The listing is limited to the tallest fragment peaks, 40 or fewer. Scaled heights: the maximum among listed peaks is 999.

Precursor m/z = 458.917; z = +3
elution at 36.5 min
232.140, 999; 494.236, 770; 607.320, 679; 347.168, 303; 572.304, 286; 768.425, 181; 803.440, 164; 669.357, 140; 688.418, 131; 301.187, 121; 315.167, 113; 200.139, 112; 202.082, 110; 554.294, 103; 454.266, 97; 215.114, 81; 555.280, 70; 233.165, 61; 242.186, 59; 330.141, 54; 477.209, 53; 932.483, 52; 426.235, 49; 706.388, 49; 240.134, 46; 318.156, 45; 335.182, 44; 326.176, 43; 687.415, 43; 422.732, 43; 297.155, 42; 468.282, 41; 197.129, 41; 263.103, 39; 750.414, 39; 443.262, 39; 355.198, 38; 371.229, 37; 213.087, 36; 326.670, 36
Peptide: NSLKEPVIFDGR
Posterior probability: 0.99
Chemical formula: C61H99N17O19 | Calculated mass: 1373.7303 Da | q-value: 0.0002 | Protein: UDP-glucose 6-dehydrogenase (CT1177, Q8KD77) | Protein positions: 408-419 | Protein's organism: Chlorobaculum tepidum | Precursor neutral mass: 1373.729 Da
What each peak is:
232.140: y2
494.236: y4
607.320: y5
347.168: y3
572.304: b5
768.425: b7
803.440: y7
669.357: b6
315.167: b3
202.082: b2
554.294: b5-H2O
454.266: int KEPV
215.114: y2-NH3
555.280: b5-NH3
242.186: int LK
330.141: y3-NH3
477.209: y4-NH3
932.483: y8
426.235: b4-NH3
706.388: y6
335.182: b6(2+)
326.176: b6-H2O(2+)
297.155: b3-H2O
468.282: int LKEP
197.129: int PV
263.103: int FD
750.414: b7-H2O
443.262: b4
355.198: int KEP
371.229: int LKE
326.670: b6-NH3(2+)

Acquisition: The specimen is from Chlorobaculum tepidum TLS. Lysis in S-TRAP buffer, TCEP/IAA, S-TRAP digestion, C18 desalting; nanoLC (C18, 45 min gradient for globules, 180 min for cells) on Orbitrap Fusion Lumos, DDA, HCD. Enzyme used for proteolysis: trypsin. Spectra were acquired by HCD fragmentation.